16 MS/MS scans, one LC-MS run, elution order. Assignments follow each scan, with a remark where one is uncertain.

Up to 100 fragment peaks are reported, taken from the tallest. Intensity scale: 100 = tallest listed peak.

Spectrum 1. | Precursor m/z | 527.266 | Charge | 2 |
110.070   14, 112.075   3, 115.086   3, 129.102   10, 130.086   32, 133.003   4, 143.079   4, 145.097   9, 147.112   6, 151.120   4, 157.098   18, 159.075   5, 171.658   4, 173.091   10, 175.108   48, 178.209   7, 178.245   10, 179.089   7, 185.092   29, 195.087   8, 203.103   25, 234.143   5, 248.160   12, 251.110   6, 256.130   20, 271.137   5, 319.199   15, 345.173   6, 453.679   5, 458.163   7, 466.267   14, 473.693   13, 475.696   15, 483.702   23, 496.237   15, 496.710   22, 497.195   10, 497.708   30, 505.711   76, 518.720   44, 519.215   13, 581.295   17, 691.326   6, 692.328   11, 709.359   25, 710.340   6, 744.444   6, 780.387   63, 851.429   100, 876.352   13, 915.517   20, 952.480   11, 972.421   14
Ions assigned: -
Assignment: no peptide assigned

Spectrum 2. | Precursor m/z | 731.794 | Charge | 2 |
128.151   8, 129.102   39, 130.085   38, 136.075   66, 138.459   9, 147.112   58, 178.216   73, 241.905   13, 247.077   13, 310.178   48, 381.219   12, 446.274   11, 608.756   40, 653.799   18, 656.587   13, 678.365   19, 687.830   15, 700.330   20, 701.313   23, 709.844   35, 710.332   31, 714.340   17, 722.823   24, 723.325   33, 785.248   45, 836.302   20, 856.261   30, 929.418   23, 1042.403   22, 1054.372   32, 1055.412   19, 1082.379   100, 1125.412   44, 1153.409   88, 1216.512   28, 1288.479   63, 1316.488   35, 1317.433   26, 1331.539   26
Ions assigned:
m/z 147.112: y(1) +K
m/z 310.178: y(2) +Y
m/z 381.219: y(3) +A
m/z 1216.512: y(11)
m/z 608.756: y(11)++
m/z 1331.539: y(12) +D
m/z 247.077: b(2) +MD
m/z 785.248: b(7)
m/z 856.261: b(8) +A
m/z 1082.379: b(10) +PE
m/z 1153.409: b(11) +A
m/z 1316.488: b(12) +Y
m/z 129.102: y(1)-H2O
m/z 130.085: y(1)-NH3
m/z 1125.412: a(11)
m/z 1288.479: a(12)
m/z 136.075: imm(Y)
Assignment: MDGTENDAPEAYK, carrying a sodium ion in place of a proton (+21.982 Da) at an undetermined site
Confidence: highly likely

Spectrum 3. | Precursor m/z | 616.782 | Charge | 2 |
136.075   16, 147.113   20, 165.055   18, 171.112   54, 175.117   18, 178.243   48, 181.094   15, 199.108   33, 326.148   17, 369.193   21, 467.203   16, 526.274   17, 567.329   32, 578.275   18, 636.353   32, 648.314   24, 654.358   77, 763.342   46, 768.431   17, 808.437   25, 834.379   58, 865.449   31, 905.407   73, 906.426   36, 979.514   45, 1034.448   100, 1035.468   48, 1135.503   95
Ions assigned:
m/z 175.117: y(1) +R
m/z 648.314: y(5)
m/z 763.342: y(6) +D
m/z 834.379: y(7) +A
m/z 905.407: y(8) +A
m/z 1034.448: y(9) +E
m/z 1135.503: y(10) +T
m/z 199.108: b(2) +PT
m/z 181.094: b(2)-H2O
m/z 171.112: a(2)
Assignment: PTEAADEWTGR
Confidence: almost certain
Modified residues: none
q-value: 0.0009

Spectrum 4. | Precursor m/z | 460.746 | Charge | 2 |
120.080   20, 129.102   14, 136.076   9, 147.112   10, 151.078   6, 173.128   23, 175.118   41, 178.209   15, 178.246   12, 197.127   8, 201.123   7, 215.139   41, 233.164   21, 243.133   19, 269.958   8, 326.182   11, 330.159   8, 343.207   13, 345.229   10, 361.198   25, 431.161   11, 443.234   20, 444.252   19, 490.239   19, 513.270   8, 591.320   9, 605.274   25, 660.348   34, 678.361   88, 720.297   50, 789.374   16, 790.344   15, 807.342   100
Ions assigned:
m/z 175.118: y(1) +R
m/z 343.207: y(3) +PA
m/z 444.252: y(4) +T
m/z 591.320: y(5) +F
m/z 678.361: y(6) +S
m/z 243.133: b(2) +LE
m/z 330.159: b(3) +S
m/z 326.182: y(3)-NH3
m/z 660.348: y(6)-H2O
m/z 789.374: y(7)-H2O
m/z 215.139: a(2)
m/z 120.080: imm(F)
Assignment: LESFTPAR
Confidence: almost certain
Modified residues: none
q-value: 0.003

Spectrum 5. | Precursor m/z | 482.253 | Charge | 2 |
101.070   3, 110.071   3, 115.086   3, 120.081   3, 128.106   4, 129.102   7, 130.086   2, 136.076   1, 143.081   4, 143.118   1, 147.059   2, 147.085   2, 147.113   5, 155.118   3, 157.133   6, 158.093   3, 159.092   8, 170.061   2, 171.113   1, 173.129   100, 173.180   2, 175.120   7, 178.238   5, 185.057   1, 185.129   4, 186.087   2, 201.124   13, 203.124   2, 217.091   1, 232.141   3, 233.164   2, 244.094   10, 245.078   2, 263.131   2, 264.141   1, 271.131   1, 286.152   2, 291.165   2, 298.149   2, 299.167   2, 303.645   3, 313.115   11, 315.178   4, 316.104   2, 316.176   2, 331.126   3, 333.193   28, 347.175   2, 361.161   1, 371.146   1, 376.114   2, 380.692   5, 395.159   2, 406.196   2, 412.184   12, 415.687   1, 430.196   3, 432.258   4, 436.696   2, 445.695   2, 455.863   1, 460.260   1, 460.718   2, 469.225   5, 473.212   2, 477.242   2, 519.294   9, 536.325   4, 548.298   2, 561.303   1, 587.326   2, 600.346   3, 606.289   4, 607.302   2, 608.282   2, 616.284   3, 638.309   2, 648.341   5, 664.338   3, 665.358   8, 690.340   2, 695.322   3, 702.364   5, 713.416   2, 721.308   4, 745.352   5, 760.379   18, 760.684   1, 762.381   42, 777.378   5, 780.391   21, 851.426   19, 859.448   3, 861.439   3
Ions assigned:
m/z 147.113: y(1) +K
m/z 333.193: y(2) +W
m/z 432.258: y(3) +V
m/z 519.294: y(4) +S
m/z 648.341: y(5) +E
m/z 762.381: y(6) +N
m/z 201.124: b(2) +TV
m/z 129.102: y(1)-H2O
m/z 130.086: y(1)-NH3
m/z 745.352: y(6)-NH3
m/z 173.129: a(2)
m/z 244.094: internal-NE
m/z 313.115: internal-NES-H2O
m/z 331.126: internal-NES
m/z 430.196: internal-VNES
m/z 159.092: imm(W)
Assignment: TVNESVWK isolated at M+1
Confidence: almost certain
Modified residues: none
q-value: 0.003

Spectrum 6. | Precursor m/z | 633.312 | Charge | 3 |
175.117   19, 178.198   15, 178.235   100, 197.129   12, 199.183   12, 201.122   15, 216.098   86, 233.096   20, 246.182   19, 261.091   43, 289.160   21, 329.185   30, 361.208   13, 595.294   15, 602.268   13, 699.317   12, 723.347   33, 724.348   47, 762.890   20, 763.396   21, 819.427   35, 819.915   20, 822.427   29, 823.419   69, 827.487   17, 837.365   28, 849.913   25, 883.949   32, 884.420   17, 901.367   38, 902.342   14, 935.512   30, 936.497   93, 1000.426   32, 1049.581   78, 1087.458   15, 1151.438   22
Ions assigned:
m/z 246.182: y(2) +VK
m/z 361.208: y(3) +D
m/z 827.487: y(7)
m/z 762.890: y(14)++
m/z 819.427: y(15)++ +I
m/z 883.949: y(16)++ +E
m/z 261.091: b(2) +ME
m/z 233.096: a(2)
m/z 763.396: y(14)++ 13C
Assignment: MEIATDEASTPIKQDVK with a sodium ion in place of a proton (+21.982 Da); the site is not settled
Confidence: about even

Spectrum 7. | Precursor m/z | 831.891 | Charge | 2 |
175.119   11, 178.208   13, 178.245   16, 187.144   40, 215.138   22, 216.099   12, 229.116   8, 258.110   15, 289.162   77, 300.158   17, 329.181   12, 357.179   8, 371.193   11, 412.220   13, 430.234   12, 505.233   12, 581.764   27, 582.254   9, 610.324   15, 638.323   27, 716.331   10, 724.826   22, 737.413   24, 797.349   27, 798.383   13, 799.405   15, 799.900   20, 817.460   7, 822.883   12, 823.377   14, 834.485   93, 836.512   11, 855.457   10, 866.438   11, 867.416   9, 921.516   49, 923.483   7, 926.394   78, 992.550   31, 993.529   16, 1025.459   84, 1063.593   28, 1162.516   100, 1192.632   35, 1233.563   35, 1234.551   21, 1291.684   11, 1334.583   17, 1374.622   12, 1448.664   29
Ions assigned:
m/z 175.119: y(1) +R
m/z 289.162: y(2) +N
m/z 505.233: y(4) +TD
m/z 797.349: y(6) +YE
m/z 926.394: y(7) +E
m/z 1025.459: y(8) +V
m/z 1162.516: y(9) +H
m/z 581.764: y(9)++
m/z 1233.563: y(10) +A
m/z 1334.583: y(11) +T
m/z 1448.664: y(12) +N
m/z 724.826: y(12)++
m/z 215.138: b(2) +TI
m/z 329.181: b(3) +N
m/z 430.234: b(4) +T
m/z 638.323: b(6) +AH
m/z 866.438: b(8) +VE
m/z 1374.622: b(12)
m/z 412.220: b(4)-H2O
m/z 187.144: a(2)
m/z 822.883: precursor-H2O++
m/z 823.377: precursor-NH3++
m/z 216.099: internal-NT
Assignment: TINTAHVEYETDNR
Confidence: almost certain
Modified residues: none
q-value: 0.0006

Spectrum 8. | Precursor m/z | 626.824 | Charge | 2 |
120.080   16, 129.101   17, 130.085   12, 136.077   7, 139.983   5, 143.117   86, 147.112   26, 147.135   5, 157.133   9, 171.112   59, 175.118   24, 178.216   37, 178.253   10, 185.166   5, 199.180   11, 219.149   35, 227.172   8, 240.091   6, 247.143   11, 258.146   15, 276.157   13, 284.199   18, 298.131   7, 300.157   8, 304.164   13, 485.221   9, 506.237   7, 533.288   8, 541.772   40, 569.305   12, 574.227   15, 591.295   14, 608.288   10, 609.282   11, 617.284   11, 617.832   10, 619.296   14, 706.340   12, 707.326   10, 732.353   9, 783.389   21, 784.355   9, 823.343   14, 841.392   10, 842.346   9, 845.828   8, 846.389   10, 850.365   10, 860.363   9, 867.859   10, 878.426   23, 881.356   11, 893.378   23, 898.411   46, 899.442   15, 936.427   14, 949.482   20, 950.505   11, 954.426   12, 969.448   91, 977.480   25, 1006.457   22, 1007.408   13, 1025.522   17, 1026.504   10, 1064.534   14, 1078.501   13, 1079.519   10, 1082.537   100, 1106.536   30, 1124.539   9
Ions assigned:
m/z 147.112: y(1) +K
m/z 276.157: y(2) +E
m/z 783.389: y(7)
m/z 898.411: y(8) +D
m/z 969.448: y(9) +A
m/z 485.221: y(9)++
m/z 1082.537: y(10) +L
m/z 541.772: y(10)++
m/z 591.295: y(11)++ +V
m/z 171.112: b(2) +AV
m/z 284.199: b(3) +L
m/z 706.340: b(7)
m/z 878.426: b(9) +AT
m/z 977.480: b(10) +V
m/z 1106.536: b(11) +E
m/z 129.101: y(1)-H2O
m/z 130.085: y(1)-NH3
m/z 258.146: y(2)-H2O
m/z 1064.534: y(10)-H2O
m/z 143.117: a(2)
m/z 300.157: internal-LAD
Assignment: AVLADVDATVEK with a sodium ion in place of a proton (+21.982 Da); the site is not settled
Confidence: highly likely

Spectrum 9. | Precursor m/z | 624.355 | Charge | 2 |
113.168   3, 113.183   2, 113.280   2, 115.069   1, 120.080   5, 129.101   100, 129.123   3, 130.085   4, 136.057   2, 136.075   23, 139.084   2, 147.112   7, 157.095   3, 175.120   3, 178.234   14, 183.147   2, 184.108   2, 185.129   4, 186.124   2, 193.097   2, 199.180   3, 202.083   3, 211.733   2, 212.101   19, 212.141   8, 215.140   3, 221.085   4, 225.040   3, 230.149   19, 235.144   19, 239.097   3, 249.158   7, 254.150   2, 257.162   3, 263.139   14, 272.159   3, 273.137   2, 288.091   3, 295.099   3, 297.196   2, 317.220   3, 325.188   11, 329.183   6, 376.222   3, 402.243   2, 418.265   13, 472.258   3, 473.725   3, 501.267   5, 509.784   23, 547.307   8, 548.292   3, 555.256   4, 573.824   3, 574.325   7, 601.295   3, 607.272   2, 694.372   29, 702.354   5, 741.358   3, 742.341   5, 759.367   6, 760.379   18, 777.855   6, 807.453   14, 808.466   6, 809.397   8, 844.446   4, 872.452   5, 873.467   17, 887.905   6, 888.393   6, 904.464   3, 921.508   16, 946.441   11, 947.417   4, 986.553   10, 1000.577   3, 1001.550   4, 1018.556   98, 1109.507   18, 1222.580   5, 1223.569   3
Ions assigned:
m/z 147.112: y(1) +K
m/z 317.220: y(3) +GI
m/z 418.265: y(4) +T
m/z 547.307: y(5) +E
m/z 694.372: y(6) +F
m/z 807.453: y(7) +I
m/z 921.508: y(8) +N
m/z 1018.556: y(9) +P
m/z 509.784: y(9)++
m/z 573.824: y(10)++ +K
m/z 230.149: b(2) +TK
m/z 129.101: y(1)-H2O
m/z 130.085: y(1)-NH3
m/z 904.464: y(8)-NH3
m/z 1001.550: y(9)-NH3
m/z 501.267: y(9)-NH3++
m/z 212.141: b(2)-H2O
m/z 254.150: internal-TGI-H2O
m/z 272.159: internal-TGI
m/z 325.188: internal-PNI
m/z 472.258: internal-PNIF
m/z 601.295: internal-PNIFE
m/z 120.080: imm(F)
Assignment: TKPNIFETGIK
Confidence: almost certain
Modified residues: none
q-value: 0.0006

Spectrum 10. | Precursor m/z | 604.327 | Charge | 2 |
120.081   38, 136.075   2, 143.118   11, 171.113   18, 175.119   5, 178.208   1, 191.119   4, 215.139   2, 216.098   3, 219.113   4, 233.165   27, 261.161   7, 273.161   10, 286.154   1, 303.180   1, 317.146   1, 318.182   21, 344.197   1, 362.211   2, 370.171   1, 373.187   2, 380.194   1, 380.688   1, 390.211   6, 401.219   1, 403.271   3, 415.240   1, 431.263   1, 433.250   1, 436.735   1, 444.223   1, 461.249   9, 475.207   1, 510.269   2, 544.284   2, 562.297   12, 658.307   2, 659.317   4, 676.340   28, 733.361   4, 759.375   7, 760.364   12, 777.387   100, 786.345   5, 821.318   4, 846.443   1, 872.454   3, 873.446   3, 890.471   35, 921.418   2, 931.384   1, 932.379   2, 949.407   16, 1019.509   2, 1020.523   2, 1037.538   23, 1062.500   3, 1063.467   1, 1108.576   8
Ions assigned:
m/z 175.119: y(1) +R
m/z 303.180: y(2) +Q
m/z 390.211: y(3) +S
m/z 461.249: y(4) +A
m/z 562.297: y(5) +T
m/z 676.340: y(6) +N
m/z 777.387: y(7) +T
m/z 890.471: y(8) +I
m/z 1037.538: y(9) +F
m/z 1108.576: y(10) +A
m/z 171.113: b(2) +VA
m/z 318.182: b(3) +F
m/z 431.263: b(4) +I
m/z 286.154: y(2)-NH3
m/z 373.187: y(3)-NH3
m/z 444.223: y(4)-NH3
m/z 544.284: y(5)-H2O
m/z 659.317: y(6)-NH3
m/z 759.375: y(7)-H2O
m/z 760.364: y(7)-NH3
m/z 380.194: y(7)-H2O++
m/z 380.688: y(7)-NH3++
m/z 872.454: y(8)-H2O
m/z 873.446: y(8)-NH3
m/z 436.735: y(8)-H2O++
m/z 1020.523: y(9)-NH3
m/z 510.269: y(9)-H2O++
m/z 143.118: a(2)
m/z 403.271: a(4)
m/z 191.119: internal-AF-CO
m/z 215.139: internal-IT
m/z 216.098: internal-TN
m/z 219.113: internal-AF
m/z 233.165: internal-FI-CO
m/z 261.161: internal-FI
m/z 317.146: internal-TNT
m/z 344.197: internal-FIT-H2O
m/z 362.211: internal-FIT
m/z 120.081: imm(F)
Assignment: VAFITNTASQR
Confidence: almost certain
Modified residues: none
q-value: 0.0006

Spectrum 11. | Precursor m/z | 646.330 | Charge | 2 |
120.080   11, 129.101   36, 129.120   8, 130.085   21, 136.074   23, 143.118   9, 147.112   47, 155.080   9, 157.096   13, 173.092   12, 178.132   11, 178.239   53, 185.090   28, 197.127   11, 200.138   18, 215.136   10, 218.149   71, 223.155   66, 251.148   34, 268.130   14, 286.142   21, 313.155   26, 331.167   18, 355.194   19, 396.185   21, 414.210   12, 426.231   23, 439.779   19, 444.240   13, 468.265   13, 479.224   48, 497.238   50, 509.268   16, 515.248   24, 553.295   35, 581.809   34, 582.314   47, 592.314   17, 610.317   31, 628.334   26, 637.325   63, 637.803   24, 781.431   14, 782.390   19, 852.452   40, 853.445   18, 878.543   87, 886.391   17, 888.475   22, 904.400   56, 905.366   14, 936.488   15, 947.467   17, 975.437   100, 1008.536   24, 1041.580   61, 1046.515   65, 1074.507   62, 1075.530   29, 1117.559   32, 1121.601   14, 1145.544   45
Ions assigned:
m/z 147.112: y(1) +K
m/z 218.149: y(2) +A
m/z 852.452: y(8)
m/z 1008.536: y(10) +GV
m/z 553.295: y(11)++ +P
m/z 581.809: y(12)++ +G
m/z 904.400: b(9)
m/z 975.437: b(10) +A
m/z 1074.507: b(11) +V
m/z 1145.544: b(12) +A
m/z 129.101: y(1)-H2O
m/z 130.085: y(1)-NH3
m/z 200.138: y(2)-H2O
m/z 886.391: b(9)-H2O
m/z 1046.515: a(11)
m/z 637.325: precursor-H2O++
m/z 582.314: y(12)++ 13C
Assignment: EGPGVAELEAVAK plus a sodium ion in place of a proton (+21.982 Da), site not determined
Confidence: highly likely

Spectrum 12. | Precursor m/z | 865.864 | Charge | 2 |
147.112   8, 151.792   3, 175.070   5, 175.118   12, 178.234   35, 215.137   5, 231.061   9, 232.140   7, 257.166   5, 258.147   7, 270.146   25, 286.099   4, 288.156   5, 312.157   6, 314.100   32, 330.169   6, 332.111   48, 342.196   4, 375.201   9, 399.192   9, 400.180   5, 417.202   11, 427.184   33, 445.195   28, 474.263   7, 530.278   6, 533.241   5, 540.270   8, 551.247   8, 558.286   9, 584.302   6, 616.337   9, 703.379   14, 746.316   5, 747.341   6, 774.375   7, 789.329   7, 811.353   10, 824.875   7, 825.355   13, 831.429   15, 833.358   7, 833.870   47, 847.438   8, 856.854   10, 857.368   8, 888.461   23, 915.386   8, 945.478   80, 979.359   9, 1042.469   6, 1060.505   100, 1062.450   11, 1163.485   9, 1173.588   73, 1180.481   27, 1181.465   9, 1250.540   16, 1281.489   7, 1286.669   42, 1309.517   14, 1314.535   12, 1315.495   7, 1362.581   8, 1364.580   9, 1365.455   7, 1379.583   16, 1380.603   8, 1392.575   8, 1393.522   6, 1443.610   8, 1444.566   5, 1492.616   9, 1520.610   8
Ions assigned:
m/z 147.112: y(1) +K
m/z 551.247: y(4) +EM[Oxidation]Q
m/z 1314.535: y(11)
m/z 175.070: b(2) +SS
m/z 288.156: b(3) +I
m/z 417.202: b(4) +E
m/z 1180.481: b(11)
m/z 1309.517: b(12) +E
m/z 258.147: y(2)-NH3
m/z 533.241: y(4)-H2O
m/z 915.386: y(8)-CH4SO
m/z 1062.450: y(9)-CH4SO
m/z 1379.583: y(12)-CH4SO
m/z 270.146: b(3)-H2O
m/z 399.192: b(4)-H2O
m/z 1520.610: b(14)-CH4SO
m/z 833.870: precursor-CH4SO++
m/z 856.854: precursor-H2O++
Assignment: SSIESTFGSFDEM[Oxidation]QK, carrying a sodium ion in place of a proton (+21.982 Da) at an undetermined site
Confidence: about even

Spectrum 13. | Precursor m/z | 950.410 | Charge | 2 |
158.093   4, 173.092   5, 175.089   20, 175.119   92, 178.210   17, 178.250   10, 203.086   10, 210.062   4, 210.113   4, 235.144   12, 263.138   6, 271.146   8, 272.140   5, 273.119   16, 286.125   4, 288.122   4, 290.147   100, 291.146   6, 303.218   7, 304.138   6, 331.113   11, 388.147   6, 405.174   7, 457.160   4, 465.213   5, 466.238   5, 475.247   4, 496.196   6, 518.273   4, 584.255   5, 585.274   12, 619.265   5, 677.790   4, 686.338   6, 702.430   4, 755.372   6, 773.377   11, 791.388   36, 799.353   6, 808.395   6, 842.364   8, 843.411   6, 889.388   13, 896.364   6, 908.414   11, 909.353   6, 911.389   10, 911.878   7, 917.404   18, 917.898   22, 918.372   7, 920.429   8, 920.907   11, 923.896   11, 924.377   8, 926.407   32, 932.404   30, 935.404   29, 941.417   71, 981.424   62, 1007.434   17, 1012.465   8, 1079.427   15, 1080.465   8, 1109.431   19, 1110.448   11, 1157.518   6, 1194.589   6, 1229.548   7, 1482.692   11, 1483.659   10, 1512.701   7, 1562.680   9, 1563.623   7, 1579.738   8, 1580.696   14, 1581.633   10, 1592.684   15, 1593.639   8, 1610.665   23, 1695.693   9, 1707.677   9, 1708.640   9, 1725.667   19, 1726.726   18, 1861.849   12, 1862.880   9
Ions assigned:
m/z 175.119: y(1) +R
m/z 290.147: y(2) +D
m/z 405.174: y(3) +D
m/z 791.388: y(7)
m/z 263.138: b(2) +YV
m/z 1109.431: b(10)
m/z 1610.665: b(15)
m/z 1725.667: b(16) +D
m/z 158.093: y(1)-NH3
m/z 272.140: y(2)-H2O
m/z 273.119: y(2)-NH3
m/z 388.147: y(3)-NH3
m/z 686.338: y(6)-H2O
m/z 773.377: y(7)-H2O
m/z 584.255: y(11)-H2O++
m/z 1592.684: b(15)-H2O
m/z 1707.677: b(16)-H2O
m/z 235.144: a(2)
m/z 941.417: precursor-H2O++
Assignment: YVSYAMIAGDSSVLDDR plus a calcium ion in place of two protons (+37.947 Da), site not determined
Confidence: less likely

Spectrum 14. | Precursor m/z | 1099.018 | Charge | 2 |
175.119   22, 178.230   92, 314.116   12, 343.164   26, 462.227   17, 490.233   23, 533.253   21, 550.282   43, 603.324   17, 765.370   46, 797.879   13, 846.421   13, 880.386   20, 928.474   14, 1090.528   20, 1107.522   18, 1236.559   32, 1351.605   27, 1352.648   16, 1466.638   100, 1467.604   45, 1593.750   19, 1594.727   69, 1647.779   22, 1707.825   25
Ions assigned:
m/z 175.119: y(1) +R
m/z 550.282: y(4) +PFM
m/z 765.370: y(6) +SQ
m/z 880.386: y(7) +N[Deamidated]
m/z 1107.522: y(9) +NI
m/z 1236.559: y(10) +E
m/z 1351.605: y(11) +D
m/z 1466.638: y(12) +D
m/z 1594.727: y(13) +K
m/z 797.879: y(13)++
m/z 1707.825: y(14) +L
m/z 343.164: b(4)
m/z 490.233: b(5) +F
m/z 603.324: b(6) +L
m/z 846.421: b(8) +KD
m/z 1090.528: b(10) +DE
m/z 1647.779: b(15)
m/z 533.253: y(4)-NH3
Assignment: GGLDFLKDDENIN[Deamidated]SQPFMR
Confidence: highly likely
Other contenders: GGLDFLKDDEN[Deamidated]INSQPFMR (less likely)
Same sequence; the site is what is uncertain.
Modified residues: deamidation on N13
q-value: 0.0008

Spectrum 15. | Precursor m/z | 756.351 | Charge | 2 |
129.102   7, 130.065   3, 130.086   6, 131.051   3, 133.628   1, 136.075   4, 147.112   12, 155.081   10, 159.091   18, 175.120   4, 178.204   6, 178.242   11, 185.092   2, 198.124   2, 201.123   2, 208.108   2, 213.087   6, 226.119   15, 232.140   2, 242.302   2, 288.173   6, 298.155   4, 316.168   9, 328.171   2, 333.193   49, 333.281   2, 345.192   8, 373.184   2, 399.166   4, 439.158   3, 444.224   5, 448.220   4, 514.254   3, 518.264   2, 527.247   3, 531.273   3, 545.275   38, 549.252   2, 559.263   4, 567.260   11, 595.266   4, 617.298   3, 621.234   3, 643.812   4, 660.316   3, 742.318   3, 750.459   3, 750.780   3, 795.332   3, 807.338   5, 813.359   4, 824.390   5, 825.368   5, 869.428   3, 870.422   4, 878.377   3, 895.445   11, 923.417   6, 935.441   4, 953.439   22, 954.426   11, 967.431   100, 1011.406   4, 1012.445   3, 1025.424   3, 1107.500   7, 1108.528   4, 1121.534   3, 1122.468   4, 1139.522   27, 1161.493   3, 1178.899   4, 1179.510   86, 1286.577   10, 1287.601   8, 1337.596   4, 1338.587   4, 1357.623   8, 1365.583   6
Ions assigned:
m/z 147.112: y(1) +K
m/z 333.193: y(2) +W
m/z 448.220: y(3) +D
m/z 545.275: y(4) +P
m/z 953.439: y(8)
m/z 1139.522: y(9) +W
m/z 1286.577: y(10) +F
m/z 1357.623: y(11) +A
m/z 155.081: b(2) +GP
m/z 226.119: b(3) +A
m/z 373.184: b(4) +F
m/z 559.263: b(5) +W
m/z 967.431: b(9)
m/z 1179.510: b(11) +PD
m/z 1365.583: b(12) +W
m/z 129.102: y(1)-H2O
m/z 130.086: y(1)-NH3
m/z 316.168: y(2)-NH3
m/z 935.441: y(8)-H2O
m/z 1122.468: y(9)-NH3
m/z 208.108: b(3)-H2O
m/z 1161.493: b(11)-H2O
m/z 198.124: a(3)
m/z 345.192: a(4)
m/z 531.273: a(5)
m/z 1337.596: a(12)
m/z 185.092: internal-PD-CO
m/z 213.087: internal-PD
m/z 399.166: internal-PDW
m/z 660.316: internal-PAFWGT
m/z 159.091: imm(W)
Assignment: GPAFWGTLDPDWK and a sodium ion in place of a proton (+21.982 Da), position not fixed by the fragments
Confidence: highly likely

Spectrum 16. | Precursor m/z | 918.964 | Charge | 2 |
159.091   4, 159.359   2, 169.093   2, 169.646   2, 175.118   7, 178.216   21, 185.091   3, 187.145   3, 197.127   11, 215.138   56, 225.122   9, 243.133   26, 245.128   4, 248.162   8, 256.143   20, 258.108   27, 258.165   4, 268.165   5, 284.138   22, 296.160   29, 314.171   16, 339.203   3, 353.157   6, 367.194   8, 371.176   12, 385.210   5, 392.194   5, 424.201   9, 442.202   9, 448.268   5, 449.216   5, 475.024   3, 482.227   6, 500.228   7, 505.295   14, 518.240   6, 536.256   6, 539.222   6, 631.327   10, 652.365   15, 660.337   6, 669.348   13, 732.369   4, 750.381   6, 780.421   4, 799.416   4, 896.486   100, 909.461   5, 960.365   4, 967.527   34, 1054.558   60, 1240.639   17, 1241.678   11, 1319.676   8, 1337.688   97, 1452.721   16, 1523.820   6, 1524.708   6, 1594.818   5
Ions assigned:
m/z 248.162: y(2) +TK
m/z 448.268: y(4) +SI
m/z 505.295: y(5) +G
m/z 652.365: y(6) +F
m/z 896.486: y(8) +PF
m/z 967.527: y(9) +A
m/z 1054.558: y(10) +S
m/z 1240.639: y(11) +W
m/z 1337.688: y(12) +P
m/z 669.348: y(12)++
m/z 1452.721: y(13) +D
m/z 1594.818: y(15) +AA
m/z 243.133: b(2) +EI
m/z 314.171: b(3) +A
m/z 385.210: b(4) +A
m/z 500.228: b(5) +D
m/z 1319.676: y(12)-H2O
m/z 660.337: y(12)-H2O++
m/z 225.122: b(2)-H2O
m/z 296.160: b(3)-H2O
m/z 367.194: b(4)-H2O
m/z 482.227: b(5)-H2O
m/z 215.138: a(2)
m/z 245.128: internal-PF
m/z 256.143: internal-PW-CO
m/z 258.108: internal-AAD
m/z 284.138: internal-PW
m/z 449.216: internal-PFFG
m/z 159.091: imm(W)
Assignment: EIAADPWSAPFFGSITK
Confidence: almost certain
Modified residues: none
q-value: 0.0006

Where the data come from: Source species: Pyropia haitanensis. Conditions of this sample: material: thalli; treatment: desiccation to 5% relative water content. Proteins were subjected to digestion with trypsin. The mass spectrometer used was Orbitrap Fusion Lumos, with HCD as the fragmentation method.